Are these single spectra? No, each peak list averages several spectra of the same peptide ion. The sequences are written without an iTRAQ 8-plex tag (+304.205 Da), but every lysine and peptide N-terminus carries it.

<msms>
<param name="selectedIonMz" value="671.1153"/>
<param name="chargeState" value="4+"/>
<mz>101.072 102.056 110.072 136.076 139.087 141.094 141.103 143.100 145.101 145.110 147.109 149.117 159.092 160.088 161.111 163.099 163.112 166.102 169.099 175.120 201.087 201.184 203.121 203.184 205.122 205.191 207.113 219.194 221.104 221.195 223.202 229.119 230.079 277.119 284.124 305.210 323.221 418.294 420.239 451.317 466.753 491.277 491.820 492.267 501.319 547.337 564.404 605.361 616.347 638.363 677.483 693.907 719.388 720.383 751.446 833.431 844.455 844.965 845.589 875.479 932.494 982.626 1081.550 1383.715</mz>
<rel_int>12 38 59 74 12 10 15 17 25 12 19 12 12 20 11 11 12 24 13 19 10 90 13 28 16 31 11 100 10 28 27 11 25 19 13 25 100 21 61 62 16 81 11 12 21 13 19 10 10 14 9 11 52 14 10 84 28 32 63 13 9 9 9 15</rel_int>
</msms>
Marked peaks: 451.317 -> y1, 564.404 -> y2, 677.483 -> y3, 845.589 -> y5, 982.626 -> y6, 491.820 -> y6(2+), 693.907 -> y9(2+), 875.479 -> y12(2+), 420.239 -> b1, 491.277 -> b2, 719.388 -> b4, 833.431 -> b5, 932.494 -> b6, 547.337 -> y7-17(2+), 101.072 -> immonium Q, 102.056 -> immonium E, 110.072 -> immonium H, 136.076 -> immonium Y, 305.210 -> tag ion, 720.383 -> b4 13C
Sequences that fit:
  DAIN[+0.9840]NVEAYFEQHPALLK [95%]
Mods: deamidation on N4
Molecular formula: C108[13C]14H189N29[15N]2O36
Monoisotopic mass: 2680.4322 Da
Source protein: Low-affinity inorganic phosphate transporter PitA (pitA, P0AFJ7)

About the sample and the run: Sample source (organism): Escherichia coli. For these spectra the fragmentation method was HCD.